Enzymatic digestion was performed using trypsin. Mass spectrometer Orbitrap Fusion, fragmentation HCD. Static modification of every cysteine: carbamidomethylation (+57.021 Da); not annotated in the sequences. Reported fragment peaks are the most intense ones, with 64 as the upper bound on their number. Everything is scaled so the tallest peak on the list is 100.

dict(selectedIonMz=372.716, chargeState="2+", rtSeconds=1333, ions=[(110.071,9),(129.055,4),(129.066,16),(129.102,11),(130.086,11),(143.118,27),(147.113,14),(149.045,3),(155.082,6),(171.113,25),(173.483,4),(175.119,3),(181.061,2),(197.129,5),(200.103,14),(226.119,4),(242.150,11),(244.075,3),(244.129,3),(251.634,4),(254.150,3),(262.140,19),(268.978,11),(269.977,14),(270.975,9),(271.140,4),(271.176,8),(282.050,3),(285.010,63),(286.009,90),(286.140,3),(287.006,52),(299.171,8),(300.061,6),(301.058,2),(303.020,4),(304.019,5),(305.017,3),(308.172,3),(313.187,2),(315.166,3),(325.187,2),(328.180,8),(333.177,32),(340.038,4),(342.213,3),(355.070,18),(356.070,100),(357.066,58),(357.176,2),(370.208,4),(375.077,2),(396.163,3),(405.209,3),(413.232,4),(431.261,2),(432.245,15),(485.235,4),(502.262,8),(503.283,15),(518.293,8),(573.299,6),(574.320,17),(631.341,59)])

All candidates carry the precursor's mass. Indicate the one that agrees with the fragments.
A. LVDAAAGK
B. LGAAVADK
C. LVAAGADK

B fits best. How many b and y ions match? 2 for A, 10 for B and 4 for C.

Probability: 0.99
Peak annotations:
m/z 147.113: y1
m/z 262.140: y2
m/z 333.177: y3
m/z 432.245: y4
m/z 503.283: y5
m/z 574.320: y6
m/z 631.341: y7
m/z 171.113: b2
m/z 242.150: b3
m/z 313.187: b4
m/z 129.102: y1-H2O
m/z 130.086: y1-NH3
m/z 244.129: y2-H2O
m/z 315.166: y3-H2O
m/z 143.118: a2
m/z 200.103: int. GAA
m/z 286.140: int. VAD
m/z 299.171: int. GAAV
m/z 357.176: int. AVAD